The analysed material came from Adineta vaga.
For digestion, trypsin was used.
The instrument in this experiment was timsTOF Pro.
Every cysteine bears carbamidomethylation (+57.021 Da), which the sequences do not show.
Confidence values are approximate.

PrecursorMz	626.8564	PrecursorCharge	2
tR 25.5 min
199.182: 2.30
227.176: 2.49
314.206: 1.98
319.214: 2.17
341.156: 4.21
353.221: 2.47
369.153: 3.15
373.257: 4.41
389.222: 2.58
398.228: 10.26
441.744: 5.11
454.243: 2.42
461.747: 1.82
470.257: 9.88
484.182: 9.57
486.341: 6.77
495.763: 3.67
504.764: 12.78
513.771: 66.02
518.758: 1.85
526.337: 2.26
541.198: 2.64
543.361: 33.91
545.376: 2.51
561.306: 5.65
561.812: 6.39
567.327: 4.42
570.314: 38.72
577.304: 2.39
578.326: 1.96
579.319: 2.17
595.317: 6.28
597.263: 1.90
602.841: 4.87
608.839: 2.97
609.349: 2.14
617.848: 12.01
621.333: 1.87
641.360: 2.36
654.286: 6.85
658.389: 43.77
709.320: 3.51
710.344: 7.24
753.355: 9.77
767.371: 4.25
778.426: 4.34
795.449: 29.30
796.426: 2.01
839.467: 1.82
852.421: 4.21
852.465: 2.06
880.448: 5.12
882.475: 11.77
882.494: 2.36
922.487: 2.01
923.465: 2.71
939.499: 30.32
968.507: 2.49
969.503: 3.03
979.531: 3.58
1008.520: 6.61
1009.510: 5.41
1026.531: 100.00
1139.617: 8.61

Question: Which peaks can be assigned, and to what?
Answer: a2 199.182; b2 227.176; b3 314.206; b4-H2O 353.221; int SGSH 369.153; y3 373.257; y7-H2O^2+ 389.222; y7^2+ 398.228; y8^2+ 441.744; y9-NH3^2+ 461.747; y9^2+ 470.257; y4 486.341; y10-H2O^2+ 504.764; y10^2+ 513.771; y5-NH3 526.337; y5 543.361; y11-H2O^2+ 561.306; y11-H2O^2+ 13C 561.812; a6 567.327; y11^2+ 570.314; b6-H2O 577.304; b6 595.317; parent-H2O^2+ 617.848; y6-NH3 641.360; y6 658.389; b7 710.344; b8 767.371; y7-NH3 778.426; y7 795.449; b9 880.448; y8 882.475; y9-NH3 922.487; y9 939.499; b10 979.531; y10-H2O 1008.520; y10-NH3 1009.510; y10 1026.531; y11 1139.617

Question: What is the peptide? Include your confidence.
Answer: IISGSHDGLVVR
Confidence: 99%
Close rivals: none close